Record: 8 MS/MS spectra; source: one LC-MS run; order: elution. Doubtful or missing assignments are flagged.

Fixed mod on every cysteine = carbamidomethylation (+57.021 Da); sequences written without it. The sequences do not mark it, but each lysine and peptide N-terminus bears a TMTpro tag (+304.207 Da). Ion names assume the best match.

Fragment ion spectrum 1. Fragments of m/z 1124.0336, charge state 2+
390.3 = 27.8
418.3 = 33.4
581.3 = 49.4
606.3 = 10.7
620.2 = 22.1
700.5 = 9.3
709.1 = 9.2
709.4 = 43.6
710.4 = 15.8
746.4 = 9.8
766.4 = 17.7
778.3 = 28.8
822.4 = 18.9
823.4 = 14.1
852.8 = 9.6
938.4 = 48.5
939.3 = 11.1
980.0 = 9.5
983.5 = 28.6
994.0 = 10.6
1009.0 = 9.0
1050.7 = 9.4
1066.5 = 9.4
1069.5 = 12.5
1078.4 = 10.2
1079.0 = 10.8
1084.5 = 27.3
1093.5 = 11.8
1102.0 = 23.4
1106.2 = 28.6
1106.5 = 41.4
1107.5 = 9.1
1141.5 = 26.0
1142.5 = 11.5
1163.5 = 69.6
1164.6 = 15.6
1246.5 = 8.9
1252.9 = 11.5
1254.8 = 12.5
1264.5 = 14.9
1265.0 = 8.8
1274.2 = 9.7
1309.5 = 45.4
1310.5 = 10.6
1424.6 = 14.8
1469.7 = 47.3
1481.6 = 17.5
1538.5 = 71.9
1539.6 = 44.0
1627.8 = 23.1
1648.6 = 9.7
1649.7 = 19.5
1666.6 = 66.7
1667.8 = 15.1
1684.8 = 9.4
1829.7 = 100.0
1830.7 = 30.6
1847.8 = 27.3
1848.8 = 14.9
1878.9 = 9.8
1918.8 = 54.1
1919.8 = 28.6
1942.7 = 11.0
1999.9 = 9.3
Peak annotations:
620.2: y6
778.3: y8 +GT
938.4: y9 +C
1106.5: y11 +PA
1163.5: y12 +G
1264.5: y13 +T
1424.6: y14 +C
1481.6: y15 +G
1538.5: y16 +G
1666.6: y17 +Q
1829.7: y18 +Y
418.3: b1 +L
581.3: b2 +Y
709.4: b3 +Q
766.4: b4 +G
823.4: b5 +G
983.5: b6 +C
1084.5: b7 +T
1141.5: b8 +G
1309.5: b10 +PA
1469.7: b11 +C
1627.8: b13 +GT
1684.8: b14 +G
1847.8: b15 +Y
1918.8: b16 +A
1246.5: y13-H2O
1648.6: y17-H2O
1649.7: y17-NH3
1066.5: b7-H2O
390.3: a1
710.4: b3 isotope
939.3: y9 isotope
1107.5: y11 isotope
1142.5: b8 isotope
1164.6: y12 isotope
1310.5: b10 isotope
1539.6: y16 isotope
1830.7: y18 isotope
1848.8: b15 isotope
1919.8: b16 isotope
Call: LYQGGCTGPACGTGYAPGR
Confidence: secure, 99%
Molecular formula: C89[13C]7H148N26[15N]2O30S2
Theoretical neutral mass: 2246.0533 Da

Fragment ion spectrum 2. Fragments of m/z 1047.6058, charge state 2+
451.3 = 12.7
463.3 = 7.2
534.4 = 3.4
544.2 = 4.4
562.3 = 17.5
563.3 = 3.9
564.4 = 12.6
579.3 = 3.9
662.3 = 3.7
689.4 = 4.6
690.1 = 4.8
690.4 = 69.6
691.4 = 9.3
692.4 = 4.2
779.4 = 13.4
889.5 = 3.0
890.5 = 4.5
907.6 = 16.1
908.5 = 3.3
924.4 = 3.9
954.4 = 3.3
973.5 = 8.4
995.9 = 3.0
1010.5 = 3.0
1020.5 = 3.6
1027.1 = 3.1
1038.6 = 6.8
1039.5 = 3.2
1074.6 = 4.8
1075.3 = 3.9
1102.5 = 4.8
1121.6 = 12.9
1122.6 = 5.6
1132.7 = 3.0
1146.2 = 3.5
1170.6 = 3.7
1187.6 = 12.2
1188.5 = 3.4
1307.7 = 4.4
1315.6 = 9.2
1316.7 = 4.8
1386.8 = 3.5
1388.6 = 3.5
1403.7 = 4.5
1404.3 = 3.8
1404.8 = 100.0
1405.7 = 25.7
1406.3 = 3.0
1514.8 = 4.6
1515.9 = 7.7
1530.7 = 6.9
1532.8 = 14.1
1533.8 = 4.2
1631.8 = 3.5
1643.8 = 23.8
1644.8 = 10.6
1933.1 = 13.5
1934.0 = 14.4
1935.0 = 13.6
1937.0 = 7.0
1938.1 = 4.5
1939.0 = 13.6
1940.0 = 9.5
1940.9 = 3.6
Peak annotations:
451.3: y1 +K
564.4: y2 +I
692.4: y3 +Q
779.4: y4 +S
907.6: y5 +Q
1020.5: y6 +I
1121.6: y7 +T
1307.7: y9 +GE
1404.8: y10 +P
1532.8: y11 +Q
1631.8: y12 +V
463.3: b2 +GT
562.3: b3 +V
690.4: b4 +Q
973.5: b7 +PGE
1074.6: b8 +T
1187.6: b9 +I
1315.6: b10 +Q
1530.7: b12 +SQ
1643.8: b13 +I
889.5: y5-H2O
890.5: y5-NH3
1386.8: y10-H2O
1514.8: y11-H2O
1515.9: y11-NH3
544.2: b3-H2O
1170.6: b9-NH3
534.4: a3
662.3: a4
1038.6: precursor-H2O 2+
563.3: b3 isotope
691.4: b4 isotope
908.5: y5 isotope
1122.6: y7 isotope
1188.5: b9 isotope
1316.7: b10 isotope
1405.7: y10 isotope
1533.8: y11 isotope
1644.8: b13 isotope
Call: GTVQPGETIQSQIK
Confidence: secure, 99%
Molecular formula: C79[13C]14H158N20[15N]4O29
Theoretical neutral mass: 2093.1978 Da

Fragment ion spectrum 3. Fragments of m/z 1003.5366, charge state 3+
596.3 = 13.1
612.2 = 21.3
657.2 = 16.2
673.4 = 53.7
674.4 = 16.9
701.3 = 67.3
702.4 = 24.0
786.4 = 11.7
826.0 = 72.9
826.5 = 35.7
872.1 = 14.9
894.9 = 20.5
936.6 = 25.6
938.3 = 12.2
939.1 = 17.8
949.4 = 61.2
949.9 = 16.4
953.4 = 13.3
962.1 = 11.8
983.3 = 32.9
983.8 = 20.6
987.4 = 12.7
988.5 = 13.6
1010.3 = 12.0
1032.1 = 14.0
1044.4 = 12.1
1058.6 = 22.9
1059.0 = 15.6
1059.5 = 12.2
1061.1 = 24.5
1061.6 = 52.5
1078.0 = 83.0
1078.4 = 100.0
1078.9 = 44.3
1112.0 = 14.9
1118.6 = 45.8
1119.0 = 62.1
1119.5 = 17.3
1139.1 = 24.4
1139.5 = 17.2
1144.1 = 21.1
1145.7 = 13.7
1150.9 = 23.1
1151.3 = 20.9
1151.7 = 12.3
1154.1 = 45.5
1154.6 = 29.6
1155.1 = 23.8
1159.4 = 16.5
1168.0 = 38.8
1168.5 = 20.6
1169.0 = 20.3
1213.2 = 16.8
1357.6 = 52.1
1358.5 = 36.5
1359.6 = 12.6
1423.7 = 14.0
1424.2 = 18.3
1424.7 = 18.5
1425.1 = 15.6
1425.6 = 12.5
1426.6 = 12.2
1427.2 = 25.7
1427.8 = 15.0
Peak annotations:
701.3: y6
1357.6: y12
1112.0: y17 2+
1168.0: y18 2+ +L
673.4: b3 +RPD
786.4: b4 +L
826.0: b9 2+
1154.1: b15 2+
612.2: y5-H2O
674.4: b3 isotope
702.4: y6 isotope
1358.5: y12 isotope
Call: RPDLPKGYDGWQAVDATPQER with an M+1 precursor
Confidence: uncertain, 40%

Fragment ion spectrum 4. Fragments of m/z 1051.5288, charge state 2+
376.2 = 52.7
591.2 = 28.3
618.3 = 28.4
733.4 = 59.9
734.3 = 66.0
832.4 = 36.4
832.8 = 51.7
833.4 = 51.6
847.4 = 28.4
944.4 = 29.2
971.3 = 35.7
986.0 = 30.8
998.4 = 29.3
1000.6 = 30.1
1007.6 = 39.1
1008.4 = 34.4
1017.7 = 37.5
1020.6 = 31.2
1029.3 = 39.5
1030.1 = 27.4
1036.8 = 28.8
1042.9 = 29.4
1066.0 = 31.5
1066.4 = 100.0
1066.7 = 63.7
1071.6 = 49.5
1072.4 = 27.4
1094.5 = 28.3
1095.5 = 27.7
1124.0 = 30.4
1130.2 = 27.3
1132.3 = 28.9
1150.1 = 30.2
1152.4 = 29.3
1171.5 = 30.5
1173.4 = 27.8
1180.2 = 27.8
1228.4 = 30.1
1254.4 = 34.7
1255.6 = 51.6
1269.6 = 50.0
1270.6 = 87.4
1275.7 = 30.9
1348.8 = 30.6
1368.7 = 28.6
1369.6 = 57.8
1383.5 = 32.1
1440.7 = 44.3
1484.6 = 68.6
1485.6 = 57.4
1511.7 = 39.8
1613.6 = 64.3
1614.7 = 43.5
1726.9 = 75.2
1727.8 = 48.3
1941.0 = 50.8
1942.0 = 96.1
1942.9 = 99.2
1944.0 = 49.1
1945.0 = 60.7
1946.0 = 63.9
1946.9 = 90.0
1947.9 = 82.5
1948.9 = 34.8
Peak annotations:
591.2: y5
733.4: y7 +AA
832.4: y8 +V
1094.5: y10 +YV
1254.4: y11 +C
1383.5: y12 +Q[Deamidated]
1484.6: y13 +T
1613.6: y14 +E
1726.9: y15 +I
376.2: b1 +A
618.3: b3 +IE
1171.5: b7
1270.6: b8 +V
1369.6: b9 +V
1440.7: b10 +A
1511.7: b11 +A
1485.6: y13 isotope
1614.7: y14 isotope
1727.8: y15 isotope
Call: AIETQ[Deamidated]CYVVAAAQCGR
Confidence: outside chance, 35%

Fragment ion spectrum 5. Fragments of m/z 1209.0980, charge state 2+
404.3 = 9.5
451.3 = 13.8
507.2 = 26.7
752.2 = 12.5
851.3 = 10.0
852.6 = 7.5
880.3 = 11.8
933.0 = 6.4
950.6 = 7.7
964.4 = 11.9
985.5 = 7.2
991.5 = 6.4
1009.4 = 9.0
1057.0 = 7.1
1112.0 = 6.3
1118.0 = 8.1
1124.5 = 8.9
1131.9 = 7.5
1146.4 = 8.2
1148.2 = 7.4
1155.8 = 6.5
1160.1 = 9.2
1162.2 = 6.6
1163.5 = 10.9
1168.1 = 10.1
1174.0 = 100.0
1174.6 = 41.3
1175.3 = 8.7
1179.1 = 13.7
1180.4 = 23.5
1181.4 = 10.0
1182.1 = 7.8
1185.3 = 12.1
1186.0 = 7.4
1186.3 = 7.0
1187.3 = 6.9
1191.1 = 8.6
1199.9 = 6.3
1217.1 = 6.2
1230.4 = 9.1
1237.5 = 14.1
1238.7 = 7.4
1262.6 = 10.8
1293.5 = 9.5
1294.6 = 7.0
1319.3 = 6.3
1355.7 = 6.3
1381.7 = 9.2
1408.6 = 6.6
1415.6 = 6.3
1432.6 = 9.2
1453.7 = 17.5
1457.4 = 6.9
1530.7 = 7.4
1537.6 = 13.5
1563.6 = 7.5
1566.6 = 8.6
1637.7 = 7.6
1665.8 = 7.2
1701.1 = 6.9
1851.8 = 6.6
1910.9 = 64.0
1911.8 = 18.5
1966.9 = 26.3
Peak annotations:
451.3: y1 +K
752.2: y4 +GED
880.3: y5 +Q
1009.4: y6 +E
1180.4: y8 +GN
1293.5: y9 +I
1453.7: y10 +C
1566.6: y11 +L
1910.9: y14 +LCA
507.2: b2 +SN[Deamidated]
851.3: b5 +LCA
964.4: b6 +L
1124.5: b7 +C
1237.5: b8 +I
1408.6: b10 +GN
1537.6: b11 +E
1665.8: b12 +Q
1851.8: b14 +GE
1966.9: b15 +D
991.5: y6-H2O
1163.5: y8-NH3
1181.4: y8 isotope
1911.8: y14 isotope
Call: SN[Deamidated]LCALCIGNEQGEDK
Confidence: secure, 98%
Molecular formula: C87[13C]14H167N23[15N]4O36S2
Theoretical neutral mass: 2416.1860 Da

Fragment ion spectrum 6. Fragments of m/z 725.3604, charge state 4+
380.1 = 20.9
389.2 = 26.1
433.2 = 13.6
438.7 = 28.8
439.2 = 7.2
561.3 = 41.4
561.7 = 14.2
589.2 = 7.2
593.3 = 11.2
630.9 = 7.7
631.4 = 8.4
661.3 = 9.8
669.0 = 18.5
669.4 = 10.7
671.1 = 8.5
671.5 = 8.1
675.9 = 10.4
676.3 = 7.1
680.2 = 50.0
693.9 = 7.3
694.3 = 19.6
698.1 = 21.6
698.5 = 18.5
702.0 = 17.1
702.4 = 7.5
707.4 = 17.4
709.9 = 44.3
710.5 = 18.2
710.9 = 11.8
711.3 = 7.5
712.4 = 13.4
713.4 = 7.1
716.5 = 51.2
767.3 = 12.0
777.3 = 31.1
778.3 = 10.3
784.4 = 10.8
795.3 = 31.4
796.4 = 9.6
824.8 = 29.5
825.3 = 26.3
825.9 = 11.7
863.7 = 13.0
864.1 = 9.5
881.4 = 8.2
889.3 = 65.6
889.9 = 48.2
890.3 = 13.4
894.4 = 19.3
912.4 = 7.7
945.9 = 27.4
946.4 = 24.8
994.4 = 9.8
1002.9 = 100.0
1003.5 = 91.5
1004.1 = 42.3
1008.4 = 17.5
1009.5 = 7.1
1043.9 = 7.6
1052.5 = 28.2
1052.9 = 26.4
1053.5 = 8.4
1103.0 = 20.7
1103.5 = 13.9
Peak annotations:
439.2: y7 2+
661.3: y11 2+
824.8: y14 2+ +DLV
889.3: y15 2+ +E
945.9: y16 2+ +L
1002.9: y17 2+ +N
1052.5: y18 2+ +V
1103.0: y19 2+ +T
433.2: b1 +Q
593.3: b2 +C
694.3: b3 +T
795.3: b4 +T
894.4: b5 +V
1008.4: b6 +N
676.3: b3-H2O
777.3: b4-H2O
767.3: y13 2+ or a4
778.3: b4-H2O isotope
796.4: b4 isotope
1009.5: b6 isotope
Call: QCTTVNLEDLVVAHHEMGHIQY
Confidence: secure, 99%
Molecular formula: C119[13C]7H197N33[15N]2O39S2
Theoretical neutral mass: 2897.4125 Da

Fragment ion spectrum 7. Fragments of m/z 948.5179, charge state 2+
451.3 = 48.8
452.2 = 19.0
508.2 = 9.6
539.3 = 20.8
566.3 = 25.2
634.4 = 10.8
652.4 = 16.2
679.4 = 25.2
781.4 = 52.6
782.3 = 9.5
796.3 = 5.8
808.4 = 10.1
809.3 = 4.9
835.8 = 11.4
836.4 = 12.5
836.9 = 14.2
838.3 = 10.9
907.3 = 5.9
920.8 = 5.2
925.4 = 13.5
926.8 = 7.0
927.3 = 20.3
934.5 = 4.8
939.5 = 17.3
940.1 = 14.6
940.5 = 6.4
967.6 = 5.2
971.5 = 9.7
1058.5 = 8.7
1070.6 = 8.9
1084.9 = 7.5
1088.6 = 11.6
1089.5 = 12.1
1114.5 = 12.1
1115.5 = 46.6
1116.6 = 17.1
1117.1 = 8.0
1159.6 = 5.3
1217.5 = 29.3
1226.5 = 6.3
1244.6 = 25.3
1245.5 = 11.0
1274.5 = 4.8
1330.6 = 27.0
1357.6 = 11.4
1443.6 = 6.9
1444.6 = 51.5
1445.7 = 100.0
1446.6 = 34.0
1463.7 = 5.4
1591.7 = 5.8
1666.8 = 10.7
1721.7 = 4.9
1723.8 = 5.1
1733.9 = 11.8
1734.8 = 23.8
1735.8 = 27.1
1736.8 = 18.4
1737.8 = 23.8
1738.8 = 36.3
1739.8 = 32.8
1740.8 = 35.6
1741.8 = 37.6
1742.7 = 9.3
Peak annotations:
451.3: y1 +K
566.3: y2 +D
808.4: y4 +Q[Deamidated]L
971.5: y5 +Y
1058.5: y6 +S
1115.5: y7 +G
1244.6: y8 +E
1357.6: y9 +I
1444.6: y10 +S
452.2: b1 +F
539.3: b2 +S
652.4: b3 +I
781.4: b4 +E
838.3: b5 +G
925.4: b6 +S
1088.6: b7 +Y
1217.5: b8 +Q[Deamidated]
1330.6: b9 +L
1445.7: b10 +D
1226.5: y8-H2O
634.4: b3-H2O
907.3: b6-H2O
1070.6: b7-H2O
679.4: y3 or y9 2+
939.5: precursor-H2O 2+
782.3: b4 isotope
809.3: y4 isotope
1116.6: y7 isotope
1245.5: y8 isotope
1446.6: b10 isotope
Call: FSIEGSYQ[Deamidated]LDK
Confidence: secure, 99%
Molecular formula: C74[13C]14H136N14[15N]4O27
Theoretical neutral mass: 1895.0173 Da

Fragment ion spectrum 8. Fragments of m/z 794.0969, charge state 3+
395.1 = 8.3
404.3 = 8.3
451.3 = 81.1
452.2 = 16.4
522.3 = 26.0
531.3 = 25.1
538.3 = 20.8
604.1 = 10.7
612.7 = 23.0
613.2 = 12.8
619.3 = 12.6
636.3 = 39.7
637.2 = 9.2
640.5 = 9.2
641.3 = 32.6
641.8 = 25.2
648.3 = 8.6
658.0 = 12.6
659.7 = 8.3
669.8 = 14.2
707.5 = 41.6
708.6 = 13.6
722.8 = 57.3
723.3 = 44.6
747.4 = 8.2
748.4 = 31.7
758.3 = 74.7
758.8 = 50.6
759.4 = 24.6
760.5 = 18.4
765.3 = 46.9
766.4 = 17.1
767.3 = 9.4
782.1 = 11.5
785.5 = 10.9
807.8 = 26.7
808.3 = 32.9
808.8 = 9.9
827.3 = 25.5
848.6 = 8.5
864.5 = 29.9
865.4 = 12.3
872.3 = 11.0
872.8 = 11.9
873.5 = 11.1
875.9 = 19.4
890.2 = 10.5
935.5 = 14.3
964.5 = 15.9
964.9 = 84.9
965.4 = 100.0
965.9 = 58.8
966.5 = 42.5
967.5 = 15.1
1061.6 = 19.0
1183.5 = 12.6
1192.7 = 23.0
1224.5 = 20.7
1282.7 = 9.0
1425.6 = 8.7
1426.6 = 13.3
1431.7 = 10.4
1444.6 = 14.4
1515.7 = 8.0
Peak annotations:
451.3: y1 +K
522.3: y2 +A
636.3: y3 +N
765.3: y4 +E
864.5: y5 +V
935.5: y6 +A
659.7: y9 2+ +YGY
873.5: y13 2+
747.4: b4
1061.6: b7 +DQA
1224.5: b8 +Y
612.7: b8 2+
641.3: b9 2+ +G
1444.6: b10 +Y
722.8: b10 2+
1515.7: b11 +A
758.3: b11 2+
808.3: b12 2+ +V
872.3: b13 2+ +E
965.4: b15 2+ +NA
748.4: y4-NH3
452.2: y1 isotope
637.2: y3 isotope
766.4: y4 isotope
865.4: y5 isotope
Call: DLTLDQAYGYAVENAK with an M+1 precursor
Confidence: secure, 99%
Molecular formula: C94[13C]14H169N21[15N]4O34
Theoretical neutral mass: 2378.2615 Da

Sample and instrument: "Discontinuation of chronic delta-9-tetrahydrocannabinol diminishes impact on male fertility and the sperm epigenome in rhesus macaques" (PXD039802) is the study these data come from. The sample was taken from Macaca mulatta. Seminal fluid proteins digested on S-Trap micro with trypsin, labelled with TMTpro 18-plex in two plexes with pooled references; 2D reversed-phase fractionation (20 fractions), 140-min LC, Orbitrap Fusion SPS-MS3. Conditions of this sample: run type: fraction series; material: seminal fluid; mixed conditions: pre-THC, moderate THC, heavy THC and post-discontinuation samples plus pooled reference. Digestion: trypsin. Measured on Orbitrap Fusion. Fragments were measured at unit resolution, so match them within 0.5 m/z.